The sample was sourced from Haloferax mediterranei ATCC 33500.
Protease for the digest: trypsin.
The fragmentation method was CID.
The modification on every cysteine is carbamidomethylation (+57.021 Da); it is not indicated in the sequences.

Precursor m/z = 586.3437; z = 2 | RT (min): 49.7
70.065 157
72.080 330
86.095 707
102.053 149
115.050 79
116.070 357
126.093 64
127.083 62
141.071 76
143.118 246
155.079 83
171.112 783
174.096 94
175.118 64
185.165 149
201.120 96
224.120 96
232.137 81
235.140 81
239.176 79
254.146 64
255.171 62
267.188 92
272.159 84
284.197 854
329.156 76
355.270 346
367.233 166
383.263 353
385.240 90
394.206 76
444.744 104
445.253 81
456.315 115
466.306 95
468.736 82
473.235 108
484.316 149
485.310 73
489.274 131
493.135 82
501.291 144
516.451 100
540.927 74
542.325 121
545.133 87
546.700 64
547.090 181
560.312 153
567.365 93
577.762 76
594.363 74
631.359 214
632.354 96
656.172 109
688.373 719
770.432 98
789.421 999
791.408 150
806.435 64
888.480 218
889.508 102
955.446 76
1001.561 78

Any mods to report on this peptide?
No, none to report.

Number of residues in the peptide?
The peptide is 13 residues long.

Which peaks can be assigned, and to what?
{"789.421": "y9", "284.197": "b3", "171.112": "b2", "688.373": "y8", "86.095": "immonium L/I", "383.263": "b4", "355.270": "a4", "72.080": "immonium V", "143.118": "a2", "888.480": "y10", "631.359": "y7", "560.312": "y6", "484.316": "b5", "501.291": "y11^2", "489.274": "y5", "456.315": "a5", "444.744": "y10^2", "770.432": "b9", "201.120": "int. VT", "466.306": "b5-18", "385.240": "int. ALVT", "232.137": "y2", "1001.561": "y11", "594.363": "b7-18", "175.118": "y1"}

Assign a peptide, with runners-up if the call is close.
VALVTGAASGIGR
Estimated confidence: confident

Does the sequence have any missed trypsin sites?
None were missed.

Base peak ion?
m/z 789.421 is due to y9, that is, the last 9 residues (TGAASGIGR), charge 1+.

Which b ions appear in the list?
b2, b3, b4, b5 and b9.